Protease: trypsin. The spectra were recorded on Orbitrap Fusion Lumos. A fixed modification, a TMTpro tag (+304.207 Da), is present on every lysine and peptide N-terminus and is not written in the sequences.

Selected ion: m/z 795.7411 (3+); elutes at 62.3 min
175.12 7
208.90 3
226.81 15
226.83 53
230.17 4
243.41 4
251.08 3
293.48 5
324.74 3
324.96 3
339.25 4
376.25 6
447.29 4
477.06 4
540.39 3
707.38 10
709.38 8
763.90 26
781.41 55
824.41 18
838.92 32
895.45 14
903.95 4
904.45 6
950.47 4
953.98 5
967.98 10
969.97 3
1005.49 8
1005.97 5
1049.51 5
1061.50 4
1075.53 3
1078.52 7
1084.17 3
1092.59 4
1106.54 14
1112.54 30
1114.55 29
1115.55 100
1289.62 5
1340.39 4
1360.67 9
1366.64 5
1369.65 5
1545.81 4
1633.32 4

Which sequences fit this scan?
1. AAFDDAIAARENEQQYIR [secure, 99%]

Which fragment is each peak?
y1: 175.12
b1: 376.25
b2: 447.29
y5: 707.38
b4: 709.38
y13(2+): 781.41
b5: 824.41
y14(2+): 838.92
b6: 895.45
b14(2+): 903.95
b14(2+) 13C: 904.45
y7: 950.47
b15(2+): 967.98
y16(2+): 969.97
y17(2+): 1005.49
b16(2+): 1049.51
y8-H2O: 1061.50
y10-NH3: 1289.62
y11-NH3: 1360.67